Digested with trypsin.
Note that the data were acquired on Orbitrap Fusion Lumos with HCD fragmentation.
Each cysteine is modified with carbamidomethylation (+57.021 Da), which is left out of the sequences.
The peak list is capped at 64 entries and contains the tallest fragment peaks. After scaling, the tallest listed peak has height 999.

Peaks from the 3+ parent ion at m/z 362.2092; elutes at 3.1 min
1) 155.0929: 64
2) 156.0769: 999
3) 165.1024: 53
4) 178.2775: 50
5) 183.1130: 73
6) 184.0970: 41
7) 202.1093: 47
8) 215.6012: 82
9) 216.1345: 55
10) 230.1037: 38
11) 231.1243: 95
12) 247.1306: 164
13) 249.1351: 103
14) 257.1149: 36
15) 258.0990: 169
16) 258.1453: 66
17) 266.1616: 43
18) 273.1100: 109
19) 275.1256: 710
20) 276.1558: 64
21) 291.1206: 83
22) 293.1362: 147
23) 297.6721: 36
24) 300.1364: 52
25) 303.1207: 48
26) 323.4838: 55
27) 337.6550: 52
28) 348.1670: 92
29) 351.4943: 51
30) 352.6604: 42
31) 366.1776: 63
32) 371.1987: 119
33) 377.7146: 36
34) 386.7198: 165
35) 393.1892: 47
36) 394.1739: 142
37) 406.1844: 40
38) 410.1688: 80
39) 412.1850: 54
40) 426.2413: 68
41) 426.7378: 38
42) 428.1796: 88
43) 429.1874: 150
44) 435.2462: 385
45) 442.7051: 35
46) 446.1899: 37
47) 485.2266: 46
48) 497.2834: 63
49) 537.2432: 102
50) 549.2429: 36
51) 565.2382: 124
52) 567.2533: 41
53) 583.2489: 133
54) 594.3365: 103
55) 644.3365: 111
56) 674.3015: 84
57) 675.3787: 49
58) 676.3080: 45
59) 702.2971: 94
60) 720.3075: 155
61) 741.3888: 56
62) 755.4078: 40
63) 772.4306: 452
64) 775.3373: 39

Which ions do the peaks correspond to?
276.1558  y2
675.3787  y5
772.4306  y6
386.7198  y6^2
435.2462  y7^2
216.1345  b2
258.1453  y2-H2O
755.4078  y6-NH3
377.7146  y6-H2O^2
426.2413  y7-H2O^2
426.7378  y7-NH3^2
497.2834  internal PKRD
594.3365  internal PPKRD

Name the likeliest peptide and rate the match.
SKPPKRDEK
ID confidence: very strong

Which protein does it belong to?
RNA-binding protein with serine-rich domain 1 (RNPS1, Q15287, Homo sapiens), residues 141 to 149; number of other genes with the same peptide: 1.